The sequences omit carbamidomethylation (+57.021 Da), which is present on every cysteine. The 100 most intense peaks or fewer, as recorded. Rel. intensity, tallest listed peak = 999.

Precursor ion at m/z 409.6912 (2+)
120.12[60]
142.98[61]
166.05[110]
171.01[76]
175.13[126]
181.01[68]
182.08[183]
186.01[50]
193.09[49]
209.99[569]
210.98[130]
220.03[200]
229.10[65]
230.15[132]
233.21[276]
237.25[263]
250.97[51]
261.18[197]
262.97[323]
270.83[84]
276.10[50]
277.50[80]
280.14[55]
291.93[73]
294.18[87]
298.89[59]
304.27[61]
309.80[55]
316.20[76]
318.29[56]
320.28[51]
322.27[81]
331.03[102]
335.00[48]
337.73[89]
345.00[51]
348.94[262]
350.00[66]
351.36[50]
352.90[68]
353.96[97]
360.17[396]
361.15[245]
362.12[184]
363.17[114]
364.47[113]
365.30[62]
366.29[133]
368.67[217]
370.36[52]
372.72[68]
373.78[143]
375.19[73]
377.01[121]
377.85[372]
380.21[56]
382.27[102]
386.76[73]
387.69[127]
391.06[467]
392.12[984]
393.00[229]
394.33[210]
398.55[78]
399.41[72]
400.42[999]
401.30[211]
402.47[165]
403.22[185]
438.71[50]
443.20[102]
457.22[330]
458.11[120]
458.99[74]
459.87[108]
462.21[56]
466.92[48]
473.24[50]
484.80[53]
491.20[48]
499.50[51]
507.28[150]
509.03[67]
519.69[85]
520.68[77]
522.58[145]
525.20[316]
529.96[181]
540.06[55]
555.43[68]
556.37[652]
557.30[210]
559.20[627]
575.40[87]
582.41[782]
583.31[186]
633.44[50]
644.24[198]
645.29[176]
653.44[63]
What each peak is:
- y1 +F, 166.05
- y5, 556.37
- b2 +M(ox)D, 262.97
- b3 +P, 360.17
- b4 +P, 457.22
- precursor-H2O^2, 400.42
- b4 isotope, 458.11
- y5 isotope, 557.30
Rank 1: M(ox)DPPVPF
Probability: 90%
Other candidates: none
Modifications: oxidation on M1
Chemical formula: C38H55N7O11S
Calculated mass: 817.3680 Da
Share of listed intensity explained: 19%
Bonds covered: 4 of 6
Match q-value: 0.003
Source protein: Allene oxide synthase (KP509_07G099700, A0A8T2UHV9)
Observed mass: 817.368 Da
Cleavage: one end was not made by the enzyme
Stretches of unproven order: M1-D2, V5-P6

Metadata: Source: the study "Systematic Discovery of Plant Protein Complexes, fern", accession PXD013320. The sample originates from Ceratopteris richardii. The sample: run type: fraction series; material: frond extract; extract: native extract, size exclusion chromatography. Digestion enzyme: trypsin. Spectrometer: Orbitrap Fusion. Fragment masses are of low resolution, good to about 0.5 m/z.